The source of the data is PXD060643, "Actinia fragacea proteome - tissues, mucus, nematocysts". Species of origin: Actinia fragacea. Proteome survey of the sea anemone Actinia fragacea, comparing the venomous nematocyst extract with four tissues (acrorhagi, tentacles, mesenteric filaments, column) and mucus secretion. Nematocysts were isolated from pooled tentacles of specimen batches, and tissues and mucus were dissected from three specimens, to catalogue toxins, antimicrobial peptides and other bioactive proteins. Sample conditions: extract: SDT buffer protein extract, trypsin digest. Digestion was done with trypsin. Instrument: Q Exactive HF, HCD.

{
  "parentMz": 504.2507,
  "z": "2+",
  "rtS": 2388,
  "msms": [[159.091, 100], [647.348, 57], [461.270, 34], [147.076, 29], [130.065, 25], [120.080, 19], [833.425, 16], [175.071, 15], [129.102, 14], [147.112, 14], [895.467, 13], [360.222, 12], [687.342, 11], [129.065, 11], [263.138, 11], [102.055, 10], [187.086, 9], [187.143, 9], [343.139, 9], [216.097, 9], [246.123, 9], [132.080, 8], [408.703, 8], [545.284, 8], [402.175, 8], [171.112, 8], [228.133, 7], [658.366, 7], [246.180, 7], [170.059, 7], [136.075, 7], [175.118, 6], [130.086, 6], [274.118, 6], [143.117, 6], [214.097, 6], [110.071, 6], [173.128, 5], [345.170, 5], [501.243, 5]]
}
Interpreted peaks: y_1 = 147.112; y_2 = 246.180; y_3 = 360.222; y_4 = 461.270; y_5 = 647.348; y_6 = 833.425; b_2 = 175.071; y_1-H2O = 129.102; y_1-NH3 = 130.086; y_6-NH3^2 = 408.703; b_3-H2O = 343.139; a_2 = 147.076; TN internal = 216.097; SW-CO internal = 246.123; SW internal = 274.118; WTN internal = 402.175; WTNV internal = 501.243; immonium W = 159.091
Candidates:
1) SSWWTNVK, 99%
Modified residues: none | Calculated monoisotopic mass: 1006.4872 Da | Precursor error: -0.4 ppm | Protein match: Aspartate aminotransferase, mitochondrial (LOC116288528, A0A6P8H6T5) | Position in protein: 26-33 | Measured neutral mass: 1006.487 Da | Residues whose order the peaks leave open: none